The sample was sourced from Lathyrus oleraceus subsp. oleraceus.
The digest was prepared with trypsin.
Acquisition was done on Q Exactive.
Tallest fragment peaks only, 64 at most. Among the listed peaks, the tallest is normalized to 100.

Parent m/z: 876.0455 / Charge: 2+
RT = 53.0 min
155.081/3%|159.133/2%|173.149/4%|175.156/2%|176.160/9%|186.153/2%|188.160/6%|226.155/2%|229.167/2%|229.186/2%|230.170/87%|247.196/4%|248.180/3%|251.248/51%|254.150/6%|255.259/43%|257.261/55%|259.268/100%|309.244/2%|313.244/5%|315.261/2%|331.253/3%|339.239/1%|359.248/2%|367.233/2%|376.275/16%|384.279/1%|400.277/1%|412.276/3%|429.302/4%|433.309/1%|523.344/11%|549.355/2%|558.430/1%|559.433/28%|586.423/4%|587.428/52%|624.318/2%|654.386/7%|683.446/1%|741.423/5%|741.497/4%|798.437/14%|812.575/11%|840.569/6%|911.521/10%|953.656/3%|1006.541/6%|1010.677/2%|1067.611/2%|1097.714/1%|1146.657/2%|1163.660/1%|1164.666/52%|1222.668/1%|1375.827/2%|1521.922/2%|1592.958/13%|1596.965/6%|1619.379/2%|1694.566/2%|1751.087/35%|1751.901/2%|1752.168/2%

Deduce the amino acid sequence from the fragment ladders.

The precursor is at m/z 876.0455, its charge is 2+, and its neutral mass is 1750.076 Da.

Reading the y ions from the C-terminus, with water plus a proton (19.018) as the start:
y1 376.275: +357.257 = K(+229.16)
y2 523.344: +147.069 = F
y3 654.386: +131.042 = M
y4 741.423: +87.037 = S
y5 798.437: +57.014 = G
y6 911.521: +113.084 = L/I
y? 1067.611: +156.090 = possibly R, or G + V
y? 1164.666: +97.055 = P
From: last y ion; to: whole peptide (MH+); difference: 586.42 = K(+229.16) with the terminal +229.16

The b ions, taken from the N-terminus, build up from a proton (1.007):
b1 587.428: +586.421 = K(+229.16) with the terminal +229.16
b3 741.497: +154.069 = possibly G + P
b4 840.569: +99.072 = V
b5 953.656: +113.087 = L/I
b6 1010.677: +57.021 = G
b7 1097.714: +87.037 = S
b9 1375.827: +278.113 = possibly F + M
Last b ion to MH+ minus water: 357.25 = K(+229.16)

b 741.497 plus y 1067.611 differs from the neutral mass plus two protons by 57.02 = G

[+229.1629]-K[+229.1629]PGVIGSMFK[+229.1629], calculated mass 1750.078 Da, is the peptide that was matched. The masses do not tell L from I, so that choice is not read from the ladders.

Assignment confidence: 99%
Assignments:
ion	m/z
whole tag	230.170
y9	1164.666
b1	587.428
precursor	1751.087
a1	559.433
y1	376.275
y5	798.437
y2	523.344
a4	812.575
y6	911.521
y3	654.386
b4	840.569
PGV internal	254.150
y4	741.423
b3	741.497
b5	953.656
b9	1375.827
y9-H2O	1146.657
y8	1067.611
b7++	549.355
PGVI internal	367.233
b6	1010.677
y1-NH3	359.248
b7	1097.714